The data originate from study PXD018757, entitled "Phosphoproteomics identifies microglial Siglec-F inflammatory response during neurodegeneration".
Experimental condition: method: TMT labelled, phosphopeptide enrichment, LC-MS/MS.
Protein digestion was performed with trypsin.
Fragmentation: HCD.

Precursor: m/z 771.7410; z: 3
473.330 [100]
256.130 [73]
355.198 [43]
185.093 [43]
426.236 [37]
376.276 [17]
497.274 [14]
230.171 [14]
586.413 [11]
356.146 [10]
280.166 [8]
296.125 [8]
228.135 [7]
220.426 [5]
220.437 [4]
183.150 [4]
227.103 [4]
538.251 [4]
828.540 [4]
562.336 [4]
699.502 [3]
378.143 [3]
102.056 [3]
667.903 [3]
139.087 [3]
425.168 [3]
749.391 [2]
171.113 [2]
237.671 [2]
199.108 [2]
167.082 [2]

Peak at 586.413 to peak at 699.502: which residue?
The observed gap, 113.089, agrees with the residue mass of leucine or isoleucine (L/I), 113.084.

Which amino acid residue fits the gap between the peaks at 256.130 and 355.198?
The gap is 99.068, which matches valine (V), residue mass 99.068.

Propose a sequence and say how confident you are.
(ac)-AAAVAAAGAGEPLS(ph)PEELLPK(tmt) - firm, 99%

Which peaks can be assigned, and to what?
102.056,immonium E
167.082,b2-18
171.113,internal-AV
185.093,b2
199.108,internal-EP-28
227.103,internal-EP
228.135,a3
230.171,intact tag
256.130,b3
355.198,b4
356.146,internal-PEE
376.276,y1
378.143,internal-PLS(ph)
426.236,b5
473.330,y2
497.274,b6
562.336,y8-98^2
586.413,y3
699.502,y4
828.540,y5